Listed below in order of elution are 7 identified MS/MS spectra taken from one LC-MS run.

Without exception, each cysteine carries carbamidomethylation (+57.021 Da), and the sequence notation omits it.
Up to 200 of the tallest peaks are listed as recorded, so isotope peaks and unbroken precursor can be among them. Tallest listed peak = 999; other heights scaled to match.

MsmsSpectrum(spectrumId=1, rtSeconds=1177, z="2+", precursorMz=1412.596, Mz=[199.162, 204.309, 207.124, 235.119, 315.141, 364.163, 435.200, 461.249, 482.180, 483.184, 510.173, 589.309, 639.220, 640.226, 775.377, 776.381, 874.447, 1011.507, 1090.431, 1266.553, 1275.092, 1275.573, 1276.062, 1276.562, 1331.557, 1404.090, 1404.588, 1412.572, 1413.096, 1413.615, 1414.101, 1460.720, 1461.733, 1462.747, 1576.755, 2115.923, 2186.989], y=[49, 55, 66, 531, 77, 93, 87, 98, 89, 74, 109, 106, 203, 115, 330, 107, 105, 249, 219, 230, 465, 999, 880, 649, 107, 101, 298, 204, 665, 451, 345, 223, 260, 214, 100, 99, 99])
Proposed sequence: CDPHEATCYDDGKTYHVGEQWQK, probability 90%
Molecular formula: C120H170N34O42S2 | Calculated mass: 2823.1653 Da | Measured neutral mass: 2823.177 Da
Peak labels: 364.163 = internal PHE; 435.200 = internal PHEA; 461.249 = y3; 482.180 = a4; 510.173 = b4; 589.309 = y4; 639.220 = b5; 640.226 = b5 isotope; 775.377 = y6; 776.381 = y6 isotope; 874.447 = y7; 1011.507 = y8; 1266.553 = y21-NH3²⁺; 1404.090 = parent-NH3²⁺; 1404.588 = parent-NH3²⁺ isotope; 1460.720 = y12; 1461.733 = y12 isotope; 1462.747 = y12 2nd isotope

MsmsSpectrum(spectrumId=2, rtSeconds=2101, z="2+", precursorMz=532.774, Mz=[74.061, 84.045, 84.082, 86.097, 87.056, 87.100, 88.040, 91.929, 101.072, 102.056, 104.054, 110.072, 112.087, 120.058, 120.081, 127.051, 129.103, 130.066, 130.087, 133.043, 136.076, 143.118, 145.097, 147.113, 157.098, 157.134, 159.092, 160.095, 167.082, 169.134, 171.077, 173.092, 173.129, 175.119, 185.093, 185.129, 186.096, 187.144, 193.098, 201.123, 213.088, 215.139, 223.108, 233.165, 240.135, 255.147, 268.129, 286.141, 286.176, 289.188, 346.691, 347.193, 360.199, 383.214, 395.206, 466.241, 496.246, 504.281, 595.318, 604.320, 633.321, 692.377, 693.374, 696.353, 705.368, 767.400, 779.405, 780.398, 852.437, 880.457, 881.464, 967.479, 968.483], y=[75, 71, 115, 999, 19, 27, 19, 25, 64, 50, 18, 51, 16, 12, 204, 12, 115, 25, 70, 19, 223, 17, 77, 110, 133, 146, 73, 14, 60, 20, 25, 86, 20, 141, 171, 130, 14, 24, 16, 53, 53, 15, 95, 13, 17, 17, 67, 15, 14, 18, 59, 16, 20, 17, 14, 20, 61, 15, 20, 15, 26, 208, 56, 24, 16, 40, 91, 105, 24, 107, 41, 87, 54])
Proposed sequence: SPTFTPTTGR, probability 90%
Molecular formula: C46H73N13O16 | Calculated mass: 1063.5298 Da | Measured neutral mass: 1063.533 Da
Peak labels: 74.061 = immonium T; 112.087 = immonium R-NH3; 120.081 = immonium F; 157.098 = a2; 167.082 = b2-H2O; 175.119 = y1; 185.093 = b2; 186.096 = b2 isotope; 268.129 = b3-H2O; 286.141 = b3; 779.405 = y7; 880.457 = y8; 881.464 = y8 isotope

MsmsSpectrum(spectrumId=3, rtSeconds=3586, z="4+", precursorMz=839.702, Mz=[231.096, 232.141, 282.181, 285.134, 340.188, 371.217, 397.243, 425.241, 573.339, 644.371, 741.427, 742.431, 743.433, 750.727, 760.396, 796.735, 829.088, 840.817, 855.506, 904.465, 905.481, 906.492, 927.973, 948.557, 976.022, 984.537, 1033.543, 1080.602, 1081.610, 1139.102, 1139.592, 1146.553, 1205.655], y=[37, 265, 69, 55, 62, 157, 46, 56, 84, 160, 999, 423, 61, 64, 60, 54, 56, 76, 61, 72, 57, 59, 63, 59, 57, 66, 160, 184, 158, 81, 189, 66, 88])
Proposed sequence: VLLSLEHGVWAPNLHFHNPNPEIPALLDGR, probability 90%
Molecular formula: C155H235N43O41 | Calculated mass: 3354.7626 Da | Measured neutral mass: 3354.779 Da
Peak labels: 232.141 = y2; 282.181 = internal IPA; 285.134 = internal HF; 340.188 = internal PEI; 371.217 = y7²⁺; 425.241 = b8²⁺; 573.339 = y5; 644.371 = y6; 741.427 = y7; 742.431 = y7 isotope; 743.433 = y7 2nd isotope; 948.557 = b9; 976.022 = b17²⁺; 1080.602 = y10; 1081.610 = y10 isotope; 1205.655 = b11

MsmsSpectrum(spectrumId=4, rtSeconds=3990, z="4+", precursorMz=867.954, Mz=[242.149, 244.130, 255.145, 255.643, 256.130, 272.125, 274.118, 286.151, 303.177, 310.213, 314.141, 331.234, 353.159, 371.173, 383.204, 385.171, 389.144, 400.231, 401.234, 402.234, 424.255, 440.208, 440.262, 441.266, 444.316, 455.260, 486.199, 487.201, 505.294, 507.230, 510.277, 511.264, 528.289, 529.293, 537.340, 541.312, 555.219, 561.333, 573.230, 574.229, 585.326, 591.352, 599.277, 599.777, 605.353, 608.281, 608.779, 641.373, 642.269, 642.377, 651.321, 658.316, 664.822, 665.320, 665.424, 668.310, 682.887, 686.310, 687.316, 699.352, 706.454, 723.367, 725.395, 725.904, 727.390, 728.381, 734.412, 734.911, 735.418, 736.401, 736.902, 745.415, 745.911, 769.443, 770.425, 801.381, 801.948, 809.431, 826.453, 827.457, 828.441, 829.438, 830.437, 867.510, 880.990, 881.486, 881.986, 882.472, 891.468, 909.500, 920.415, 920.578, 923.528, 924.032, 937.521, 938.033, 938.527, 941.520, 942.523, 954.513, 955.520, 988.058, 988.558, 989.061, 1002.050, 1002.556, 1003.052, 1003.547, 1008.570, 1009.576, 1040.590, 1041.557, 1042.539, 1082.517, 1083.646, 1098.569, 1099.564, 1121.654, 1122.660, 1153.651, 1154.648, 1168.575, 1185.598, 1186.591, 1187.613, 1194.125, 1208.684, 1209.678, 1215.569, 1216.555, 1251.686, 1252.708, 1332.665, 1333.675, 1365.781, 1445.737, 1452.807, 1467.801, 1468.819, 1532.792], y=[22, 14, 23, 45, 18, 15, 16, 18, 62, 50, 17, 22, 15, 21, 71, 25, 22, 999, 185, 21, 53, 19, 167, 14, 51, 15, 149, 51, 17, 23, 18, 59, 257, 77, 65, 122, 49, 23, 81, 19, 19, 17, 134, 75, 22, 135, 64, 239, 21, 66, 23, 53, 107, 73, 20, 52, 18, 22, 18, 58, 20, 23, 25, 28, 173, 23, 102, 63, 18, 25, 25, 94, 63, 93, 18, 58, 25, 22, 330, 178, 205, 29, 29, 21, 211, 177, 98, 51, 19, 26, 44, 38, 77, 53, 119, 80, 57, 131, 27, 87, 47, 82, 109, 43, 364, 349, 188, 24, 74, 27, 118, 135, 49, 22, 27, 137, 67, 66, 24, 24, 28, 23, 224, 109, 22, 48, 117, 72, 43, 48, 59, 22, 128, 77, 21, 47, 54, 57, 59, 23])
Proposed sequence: GSVPIVNLKDEVLSPSWDSLFSGSQGQLQPGAR, probability 90%
Molecular formula: C153H242N42O50 | Calculated mass: 3467.7685 Da | Measured neutral mass: 3467.787 Da
Peak labels: 244.130 = b3; 256.130 = y5-NH3²⁺; 272.125 = internal SPS; 286.151 = y3-NH3; 303.177 = y3; 310.213 = internal VPI; 353.159 = internal PSW-H2O; 371.173 = internal PSW; 383.204 = y4-NH3; 389.144 = internal SWD; 400.231 = y4; 401.234 = y4 isotope; 402.234 = y4 2nd isotope; 424.255 = internal PIVN; 486.199 = internal PSWD; 487.201 = internal PSWD isotope; 511.264 = y5-NH3; 528.289 = y5; 529.293 = y5 isotope; 537.340 = internal PIVNL; 573.230 = internal PSWDS; 574.229 = internal PSWDS isotope; 641.373 = y6; 642.377 = y6 isotope; 658.316 = y13-NH3²⁺; 682.887 = b13²⁺; 686.310 = internal PSWDSL; 687.316 = internal PSWDSL isotope; 769.443 = y7; 809.431 = y8-NH3; 826.453 = y8; 827.457 = y8 isotope; 954.513 = y9; 955.520 = y9 isotope; 1041.557 = y10; 1098.569 = y11; 1099.564 = y11 isotope; 1168.575 = y12-NH3; 1185.598 = y12; 1186.591 = y12 isotope; 1251.686 = b12; 1332.665 = y13; 1333.675 = y13 isotope; 1445.737 = y14; 1532.792 = y15

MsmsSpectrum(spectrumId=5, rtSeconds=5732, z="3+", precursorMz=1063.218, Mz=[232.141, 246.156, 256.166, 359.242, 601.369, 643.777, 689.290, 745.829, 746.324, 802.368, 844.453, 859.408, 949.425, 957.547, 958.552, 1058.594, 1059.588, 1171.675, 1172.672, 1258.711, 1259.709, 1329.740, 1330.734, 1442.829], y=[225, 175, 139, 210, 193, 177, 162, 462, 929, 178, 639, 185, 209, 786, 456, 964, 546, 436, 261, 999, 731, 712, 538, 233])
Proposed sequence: TDICQGALGDCWLLAAIASLTLNEEILAR, probability 90%
Molecular formula: C138H227N37O45S2 | Calculated mass: 3186.6053 Da | Measured neutral mass: 3186.632 Da
Peak labels: 246.156 = y2; 256.166 = internal LAA; 359.242 = y3; 601.369 = y5; 746.324 = b7; 844.453 = y7; 859.408 = b8; 957.547 = y8; 958.552 = y8 isotope; 1058.594 = y9; 1171.675 = y10; 1172.672 = y10 isotope; 1258.711 = y11; 1259.709 = y11 isotope; 1329.740 = y12; 1330.734 = y12 isotope; 1442.829 = y13

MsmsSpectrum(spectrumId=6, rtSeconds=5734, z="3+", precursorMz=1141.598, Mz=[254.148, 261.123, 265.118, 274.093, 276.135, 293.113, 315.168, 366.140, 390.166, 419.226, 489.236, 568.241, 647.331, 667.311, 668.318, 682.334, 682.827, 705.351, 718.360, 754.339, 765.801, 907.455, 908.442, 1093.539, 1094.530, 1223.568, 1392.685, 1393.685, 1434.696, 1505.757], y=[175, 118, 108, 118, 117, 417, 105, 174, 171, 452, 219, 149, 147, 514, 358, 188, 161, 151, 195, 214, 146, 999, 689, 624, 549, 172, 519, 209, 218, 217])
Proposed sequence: YEFQVSPVGDGLAALGTLVLGLEWPYEVTNGK, probability 90%
Molecular formula: C159H240N36O48 | Calculated mass: 3421.7446 Da | Measured neutral mass: 3421.772 Da
Peak labels: 254.148 = internal PVG; 261.123 = internal PY; 265.118 = a2; 276.135 = internal FQ; 293.113 = b2; 315.168 = y6-H2O²⁺; 390.166 = internal PYE; 419.226 = y4; 489.236 = internal PYEV; 568.241 = b4; 647.331 = y6; 667.311 = b5; 668.318 = b5 isotope; 754.339 = b6; 907.455 = y8; 1093.539 = y9; 1392.685 = y12; 1393.685 = y12 isotope; 1434.696 = b14; 1505.757 = y13

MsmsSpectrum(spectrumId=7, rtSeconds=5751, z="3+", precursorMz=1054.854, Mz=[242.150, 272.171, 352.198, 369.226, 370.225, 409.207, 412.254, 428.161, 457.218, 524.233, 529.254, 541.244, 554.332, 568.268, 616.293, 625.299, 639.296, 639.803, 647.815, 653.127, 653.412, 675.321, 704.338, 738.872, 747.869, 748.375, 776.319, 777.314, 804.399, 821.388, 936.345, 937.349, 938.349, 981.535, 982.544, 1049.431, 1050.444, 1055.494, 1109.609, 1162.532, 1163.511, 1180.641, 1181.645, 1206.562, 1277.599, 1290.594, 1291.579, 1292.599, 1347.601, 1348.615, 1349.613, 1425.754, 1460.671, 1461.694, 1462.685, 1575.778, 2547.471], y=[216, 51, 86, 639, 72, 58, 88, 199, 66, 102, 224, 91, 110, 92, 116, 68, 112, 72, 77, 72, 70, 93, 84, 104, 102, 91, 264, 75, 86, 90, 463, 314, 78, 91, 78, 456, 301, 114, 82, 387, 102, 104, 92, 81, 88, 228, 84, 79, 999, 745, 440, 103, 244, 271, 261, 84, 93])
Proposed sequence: EMGAGLYVGWAAAALQLLGGALLCCSCPPR, probability 99%
Molecular formula: C138H220N38O39S4 | Calculated mass: 3161.5283 Da | Measured neutral mass: 3161.540 Da
Peak labels: 242.150 = internal LQ; 272.171 = y2; 352.198 = y3-NH3; 369.226 = y3; 370.225 = y3 isotope; 412.254 = internal QLLG; 428.161 = b5-H2O; 529.254 = y4; 541.244 = b6-H2O; 616.293 = y5; 776.319 = y6; 821.388 = b8; 936.345 = y7; 937.349 = y7 isotope; 938.349 = y7 2nd isotope; 1049.431 = y8; 1162.532 = y9; 1206.562 = b12; 1277.599 = b13; 1290.594 = y11; 1347.601 = y12; 1348.615 = y12 isotope; 1349.613 = y12 2nd isotope; 1460.671 = y13; 1461.694 = b15; 1462.685 = b15 isotope

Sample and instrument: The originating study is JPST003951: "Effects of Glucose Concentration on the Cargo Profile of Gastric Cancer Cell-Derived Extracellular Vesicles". Sample: Mus musculus. Enzyme used for proteolysis: trypsin. The instrument in this experiment was Q Exactive.